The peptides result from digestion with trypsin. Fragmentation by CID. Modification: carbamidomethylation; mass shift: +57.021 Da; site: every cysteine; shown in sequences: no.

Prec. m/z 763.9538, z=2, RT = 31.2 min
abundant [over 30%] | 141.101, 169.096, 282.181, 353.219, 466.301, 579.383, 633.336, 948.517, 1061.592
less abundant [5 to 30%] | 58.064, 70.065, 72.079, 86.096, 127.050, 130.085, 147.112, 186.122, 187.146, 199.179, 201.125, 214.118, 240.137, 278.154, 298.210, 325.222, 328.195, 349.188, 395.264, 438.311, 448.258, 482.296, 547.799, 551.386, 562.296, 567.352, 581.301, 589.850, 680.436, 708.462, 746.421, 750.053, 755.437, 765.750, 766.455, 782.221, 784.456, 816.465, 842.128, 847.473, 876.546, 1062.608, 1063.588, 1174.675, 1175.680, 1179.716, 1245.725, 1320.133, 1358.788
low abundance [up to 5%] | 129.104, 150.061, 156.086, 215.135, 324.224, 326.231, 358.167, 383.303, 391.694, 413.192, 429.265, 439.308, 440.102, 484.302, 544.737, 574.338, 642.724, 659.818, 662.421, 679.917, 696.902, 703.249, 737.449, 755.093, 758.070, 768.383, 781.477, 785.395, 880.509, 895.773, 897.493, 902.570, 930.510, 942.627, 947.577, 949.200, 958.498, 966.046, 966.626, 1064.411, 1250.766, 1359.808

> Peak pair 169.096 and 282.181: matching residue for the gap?
The peaks are 113.085 apart, matching leucine or isoleucine (L/I) with residue mass 113.084.

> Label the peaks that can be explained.
147.11 is y1 +K, 278.15 is y2 +M, 349.19 is y3 +A, 448.26 is y4 +V, 562.30 is y5 +N, 633.34 is y6 +A, 746.42 is y7 +I, 847.47 is y8 +T, 948.52 is y9 +T, 1061.59 is y10 +I, 1174.68 is y11 +L, 1245.73 is y12 +A, 1358.79 is y13 +L, 679.92 is y13^2+, 169.10 is b2 +PA, 282.18 is b3 +L, 353.22 is b4 +A, 466.30 is b5 +L, 579.38 is b6 +I, 680.44 is b7 +T, 781.48 is b8 +T, 129.10 is y1-18, 130.09 is y1-17, 930.51 is y9-18, 662.42 is b7-18, 876.55 is b9-18, 947.58 is b10-18, 1062.61 is b11-17, 141.10 is a2, 325.22 is a4, 551.39 is a6, 755.44 is prec-17^2+, 186.12 is internal-NV-28, 214.12 is internal-NV, 298.21 is internal-LAL, 70.07 is imm P, 72.08 is imm V, 86.10 is imm L/I, 1175.68 is y11 isotope

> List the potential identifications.
PALALITTIANVAMK
Est. probability: 0.99
Competing matches: none